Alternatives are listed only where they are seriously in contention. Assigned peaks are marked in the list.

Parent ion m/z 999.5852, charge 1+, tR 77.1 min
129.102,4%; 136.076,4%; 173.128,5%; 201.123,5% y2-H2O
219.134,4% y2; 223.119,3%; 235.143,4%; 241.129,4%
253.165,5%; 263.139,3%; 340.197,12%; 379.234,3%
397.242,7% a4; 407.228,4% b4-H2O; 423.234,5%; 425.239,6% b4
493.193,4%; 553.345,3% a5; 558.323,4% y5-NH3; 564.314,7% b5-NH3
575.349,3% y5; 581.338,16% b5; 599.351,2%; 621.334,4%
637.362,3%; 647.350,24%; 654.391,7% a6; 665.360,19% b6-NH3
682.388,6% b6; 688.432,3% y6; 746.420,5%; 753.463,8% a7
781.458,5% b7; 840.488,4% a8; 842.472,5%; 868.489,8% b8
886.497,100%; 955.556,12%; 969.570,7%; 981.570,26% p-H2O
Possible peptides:
1) (-17.03)-QLSLRTVSL: confident
PTMs: cyclisation to pyroglutamate on the N-terminus
Calculated monoisotopic mass: 998.5760 Da
Precursor error: +1.9 ppm
Source protein: Nucleophosmin (NPM1, P06748)
Protein positions: 41-49
Organism: Homo sapiens

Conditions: Species sampled: Homo sapiens. Recorded for this sample: strain: C8166; material: T cell line cells; treatment: uninfected; extract: HLA class I-bound peptides (W6/32 immunoprecipitation). No protease step here; the peptides were measured undigested. Instrument used: Orbitrap Fusion Lumos.